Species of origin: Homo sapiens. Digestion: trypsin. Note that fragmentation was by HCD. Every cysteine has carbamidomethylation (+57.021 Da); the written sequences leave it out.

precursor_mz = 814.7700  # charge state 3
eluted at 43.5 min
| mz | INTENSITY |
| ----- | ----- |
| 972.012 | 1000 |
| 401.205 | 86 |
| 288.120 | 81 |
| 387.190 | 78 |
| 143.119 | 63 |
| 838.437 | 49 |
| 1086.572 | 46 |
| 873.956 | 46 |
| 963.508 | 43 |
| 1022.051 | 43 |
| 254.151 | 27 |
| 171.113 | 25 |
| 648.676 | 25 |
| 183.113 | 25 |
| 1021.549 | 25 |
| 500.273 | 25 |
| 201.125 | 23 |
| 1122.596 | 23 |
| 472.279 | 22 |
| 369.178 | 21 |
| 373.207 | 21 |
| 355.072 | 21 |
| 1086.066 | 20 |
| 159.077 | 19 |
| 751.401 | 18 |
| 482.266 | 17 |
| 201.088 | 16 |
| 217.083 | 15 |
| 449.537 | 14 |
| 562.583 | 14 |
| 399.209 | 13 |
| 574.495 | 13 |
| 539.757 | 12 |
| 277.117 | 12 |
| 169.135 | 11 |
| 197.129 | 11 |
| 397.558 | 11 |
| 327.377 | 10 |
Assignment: LSAEVPVASSPITTRWQQSQTR
How sure: 90%
Mods: none
Error: +9.0 ppm
Intensity explained: 90%
Bonds covered: 7 of 21
Protein match: Cell division cycle protein 20 homolog B (CDC20B, Q86Y33)
Location: 62-83
Species: Homo sapiens
Precursor neutral mass: 2441.288 Da
Stretches of unproven order: L1-S2, P6-V7, P11-R22
Peak annotations: 751.40 is y12^2, 838.44 is y14^2, 873.96 is y15^2, 972.01 is y17^2, 1021.55 is y18^2, 1086.07 is y19^2, 201.13 is b2, 401.21 is b4, 500.27 is b5, 963.51 is y17-NH3^2, 183.11 is b2-H2O, 254.15 is b3-H2O, 482.27 is b5-H2O, 373.21 is a4, 472.28 is a5, 143.12 is internal VA-CO, 159.08 is internal SA, 169.14 is internal VP-CO, 171.11 is internal VA, 197.13 is internal VP, 201.09 is internal AE, 288.12 is internal SAE, 387.19 is internal SAEV, 1022.05 is y18^2 M+1, 1086.57 is y19^2 M+1